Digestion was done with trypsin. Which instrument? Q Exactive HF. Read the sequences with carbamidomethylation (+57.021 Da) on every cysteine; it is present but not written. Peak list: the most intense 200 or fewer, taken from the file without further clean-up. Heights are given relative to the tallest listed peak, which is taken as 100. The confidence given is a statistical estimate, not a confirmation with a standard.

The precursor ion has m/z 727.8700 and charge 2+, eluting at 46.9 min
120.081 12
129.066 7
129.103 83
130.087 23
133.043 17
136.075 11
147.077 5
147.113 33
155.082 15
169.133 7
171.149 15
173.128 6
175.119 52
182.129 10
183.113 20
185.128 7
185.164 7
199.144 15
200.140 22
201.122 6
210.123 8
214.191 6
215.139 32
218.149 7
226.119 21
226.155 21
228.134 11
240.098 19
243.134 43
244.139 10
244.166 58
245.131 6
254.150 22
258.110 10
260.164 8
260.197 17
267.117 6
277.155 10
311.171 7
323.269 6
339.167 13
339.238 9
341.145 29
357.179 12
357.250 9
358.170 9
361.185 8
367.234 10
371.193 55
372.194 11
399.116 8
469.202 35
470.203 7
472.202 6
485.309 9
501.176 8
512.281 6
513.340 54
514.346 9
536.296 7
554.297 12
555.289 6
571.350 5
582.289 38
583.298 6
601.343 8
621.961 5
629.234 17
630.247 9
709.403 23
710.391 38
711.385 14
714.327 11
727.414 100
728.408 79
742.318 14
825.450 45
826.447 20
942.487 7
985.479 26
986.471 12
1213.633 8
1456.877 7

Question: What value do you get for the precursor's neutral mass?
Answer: The m/z less the proton mass (1.00728), all multiplied by 2, is 1453.725 Da.

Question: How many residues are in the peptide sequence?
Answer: Length: 12 residues.

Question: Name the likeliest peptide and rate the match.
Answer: IEQVCPQDQLPK (near certain, 99%)

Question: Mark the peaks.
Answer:
- y1-18, 129.103
- y1-17, 130.087
- immonium C(cam), 133.043
- y1, 147.113
- a2, 215.139
- y2-18, 226.155
- b2, 243.134
- b2 isotope, 244.139
- y2, 244.166
- int EQV-18, 339.167
- y3-18, 339.238
- int PQD, 341.145
- int EQV, 357.179
- y3, 357.250
- b3, 371.193
- b3 isotope, 372.194
- int PQDQ, 469.202
- int PQDQ isotope, 470.203
- y4, 485.309
- int CPQD, 501.176
- int PQDQL, 582.289
- y7, 825.450
- y7 isotope, 826.447
- y8, 985.479